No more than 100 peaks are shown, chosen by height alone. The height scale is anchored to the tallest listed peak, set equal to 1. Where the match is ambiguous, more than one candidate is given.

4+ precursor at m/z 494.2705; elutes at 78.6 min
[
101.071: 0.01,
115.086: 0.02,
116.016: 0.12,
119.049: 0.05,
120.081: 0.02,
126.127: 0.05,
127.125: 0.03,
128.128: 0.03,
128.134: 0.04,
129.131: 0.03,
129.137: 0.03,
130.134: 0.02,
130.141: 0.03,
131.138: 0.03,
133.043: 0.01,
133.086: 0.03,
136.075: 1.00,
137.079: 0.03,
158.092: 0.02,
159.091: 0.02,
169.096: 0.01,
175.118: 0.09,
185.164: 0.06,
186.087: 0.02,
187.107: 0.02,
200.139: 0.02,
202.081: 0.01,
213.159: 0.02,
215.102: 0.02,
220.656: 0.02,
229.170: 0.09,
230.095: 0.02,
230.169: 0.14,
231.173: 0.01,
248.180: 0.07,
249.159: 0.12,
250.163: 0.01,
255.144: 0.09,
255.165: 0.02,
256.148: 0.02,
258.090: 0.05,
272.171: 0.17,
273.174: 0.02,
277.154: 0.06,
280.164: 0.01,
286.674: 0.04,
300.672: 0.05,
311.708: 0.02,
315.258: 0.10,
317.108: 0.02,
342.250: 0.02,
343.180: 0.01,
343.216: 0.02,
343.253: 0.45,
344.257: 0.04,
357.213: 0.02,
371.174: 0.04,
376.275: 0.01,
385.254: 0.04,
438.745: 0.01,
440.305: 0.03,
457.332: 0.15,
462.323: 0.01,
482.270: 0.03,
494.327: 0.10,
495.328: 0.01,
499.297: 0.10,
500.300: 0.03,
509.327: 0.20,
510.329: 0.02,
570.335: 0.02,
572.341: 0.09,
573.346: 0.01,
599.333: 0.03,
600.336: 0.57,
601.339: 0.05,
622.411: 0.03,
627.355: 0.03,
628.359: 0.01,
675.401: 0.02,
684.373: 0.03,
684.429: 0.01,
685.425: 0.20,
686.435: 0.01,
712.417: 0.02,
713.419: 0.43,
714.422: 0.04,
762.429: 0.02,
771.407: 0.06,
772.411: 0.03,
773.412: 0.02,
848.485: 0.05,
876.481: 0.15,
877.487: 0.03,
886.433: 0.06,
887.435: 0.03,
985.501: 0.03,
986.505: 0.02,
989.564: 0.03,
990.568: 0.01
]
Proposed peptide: (+229.16)-LPC(+57.02)IYLVDSGGANLPR
Est. probability: 99%
Molecular formula: C85[13C]4H145N22[15N]O25S
Error: -4.0 ppm
Backbone bonds with an ion: 15 of 15
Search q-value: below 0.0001
From protein: Methylcrotonoyl-CoA carboxylase beta chain, mitochondrial (Mccc2, Q3ULD5)
Measured neutral mass: 1973.053 Da
Fragment annotation: 136.075 -> Imm-Y | 600.336 -> b3 | 343.253 -> b1 | 713.419 -> b4 | 685.425 -> a4 | 272.171 -> y2 | 876.481 -> b5 | 230.169 -> intact tag | 315.258 -> a1 | 499.297 -> y4 | 572.341 -> a3 | 175.118 -> y1 | 255.144 -> y2-NH3 | 886.433 -> y9 | 185.164 -> LV-CO internal | 771.407 -> y8 | 277.154 -> y5-NH3++ | 258.090 -> PC(+57.02) internal | 601.339 -> b3 13C | 848.485 -> a5 | 126.127 -> reporter | 714.422 -> b4 13C | 385.254 -> y3 | 371.174 -> PC(+57.02)I internal | 344.257 -> b1 13C | 128.134 -> reporter | 684.373 -> y7 | 128.128 -> reporter | 440.305 -> b2 | 482.270 -> y4-NH3 | 887.435 -> y9 13C | 129.131 -> reporter | 137.079 -> Imm-Y 13C | 500.300 -> y4 13C | 130.141 -> reporter | 627.355 -> y6 | 131.138 -> reporter | 129.137 -> reporter | 127.125 -> reporter | 772.411 -> y8 13C | 985.501 -> y10 | 989.564 -> b6 | 877.487 -> b5 13C | 215.102 -> VD internal | 186.087 -> AN internal | 130.134 -> reporter | 570.335 -> y5 | 273.174 -> y2 13C | 158.092 -> y1-NH3 | 213.159 -> LV internal | 187.107 -> VD-CO internal | 773.412 -> y8 13C2 | 230.095 -> PC(+57.02)-CO internal | 317.108 -> DSGG internal | 986.505 -> y10 13C | 256.148 -> y2-NH3 13C | 133.043 -> Imm-C(cam) | 990.568 -> b6 13C | 202.081 -> SGG internal | 231.173 -> intact tag 13C | 573.346 -> a3 13C | 686.435 -> a4 13C | 628.359 -> y6 13C

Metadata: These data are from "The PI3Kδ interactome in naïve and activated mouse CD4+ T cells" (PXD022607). Derived from Mus musculus. Sample conditions: material: CD4+ T cell blasts; extract: streptavidin affinity purification; mixed: p110δ-AviTag vs control pull-down, unstimulated vs TCR-stimulated. Cleavage enzyme: trypsin. Spectra were recorded on Q Exactive Plus using HCD fragmentation.